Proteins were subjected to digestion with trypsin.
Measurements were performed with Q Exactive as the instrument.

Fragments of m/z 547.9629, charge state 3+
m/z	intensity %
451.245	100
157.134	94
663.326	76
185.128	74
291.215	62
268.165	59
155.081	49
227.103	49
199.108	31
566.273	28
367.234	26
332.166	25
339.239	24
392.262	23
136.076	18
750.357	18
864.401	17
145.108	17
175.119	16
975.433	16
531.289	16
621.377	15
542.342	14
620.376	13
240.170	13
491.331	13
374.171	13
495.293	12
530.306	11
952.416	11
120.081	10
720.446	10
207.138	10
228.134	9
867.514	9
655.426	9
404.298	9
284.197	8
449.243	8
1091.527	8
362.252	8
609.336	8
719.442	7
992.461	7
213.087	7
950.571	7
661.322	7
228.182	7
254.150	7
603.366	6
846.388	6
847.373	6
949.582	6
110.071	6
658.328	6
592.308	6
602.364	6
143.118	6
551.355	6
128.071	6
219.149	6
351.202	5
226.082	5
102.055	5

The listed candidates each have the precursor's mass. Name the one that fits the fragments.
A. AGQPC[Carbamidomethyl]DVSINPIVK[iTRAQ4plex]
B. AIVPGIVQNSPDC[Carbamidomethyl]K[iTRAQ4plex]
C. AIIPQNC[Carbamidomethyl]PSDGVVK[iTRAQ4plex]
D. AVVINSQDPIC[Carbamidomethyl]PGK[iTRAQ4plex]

B, sequence AIVPGIVQNSPDC[Carbamidomethyl]K[iTRAQ4plex]. A count of matched b and y ions gives 1 for A, 12 for B, 2 for C and 1 for D.

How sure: 0.99
Ion assignments:
mz,ion
145.108,tag ion
155.081,PG internal
157.134,a2
185.128,b2
213.087,PD internal
228.134,VQ internal
254.150,VPG internal
268.165,PGI internal
284.197,b3
291.215,y1
332.166,y4++
367.234,IVPG internal
451.245,y2
495.293,PGIVQ internal
551.355,b6
566.273,y3
609.336,PGIVQN internal
663.326,y4
750.357,y5
846.388,y6-H2O
847.373,y6-NH3
864.401,y6
975.433,y7-NH3
992.461,y7
1091.527,y8